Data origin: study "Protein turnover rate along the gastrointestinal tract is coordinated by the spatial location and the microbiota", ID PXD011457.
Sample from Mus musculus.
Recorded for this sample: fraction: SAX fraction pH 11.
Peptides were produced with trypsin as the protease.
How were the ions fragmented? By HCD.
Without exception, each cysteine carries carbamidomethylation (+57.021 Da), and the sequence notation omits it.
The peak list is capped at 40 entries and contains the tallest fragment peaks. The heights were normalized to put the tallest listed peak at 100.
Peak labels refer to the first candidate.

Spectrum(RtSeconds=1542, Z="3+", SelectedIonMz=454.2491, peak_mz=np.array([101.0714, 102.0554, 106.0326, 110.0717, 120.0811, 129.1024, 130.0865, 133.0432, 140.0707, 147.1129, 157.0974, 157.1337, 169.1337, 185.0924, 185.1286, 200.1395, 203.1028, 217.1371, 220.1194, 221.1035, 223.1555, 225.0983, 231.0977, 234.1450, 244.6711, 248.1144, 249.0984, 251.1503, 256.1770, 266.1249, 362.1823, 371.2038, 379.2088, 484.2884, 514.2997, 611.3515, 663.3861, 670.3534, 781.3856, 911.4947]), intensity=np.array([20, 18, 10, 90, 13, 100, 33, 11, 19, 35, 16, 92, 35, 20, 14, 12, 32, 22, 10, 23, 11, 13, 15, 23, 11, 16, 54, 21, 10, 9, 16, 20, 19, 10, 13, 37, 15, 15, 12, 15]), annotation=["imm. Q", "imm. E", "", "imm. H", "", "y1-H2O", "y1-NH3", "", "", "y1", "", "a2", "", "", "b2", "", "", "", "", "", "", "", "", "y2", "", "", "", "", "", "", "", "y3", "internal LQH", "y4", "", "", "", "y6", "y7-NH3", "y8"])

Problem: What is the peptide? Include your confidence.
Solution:
#1 ALQHLQGELHSK (0.99)

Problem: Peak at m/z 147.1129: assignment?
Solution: You are looking at y1 at m/z 147.1129, which corresponds to the last residue (K), charge 1+.

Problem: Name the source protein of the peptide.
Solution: Myomegalin (Pde4dip, Q80YT7), residues 403 to 414.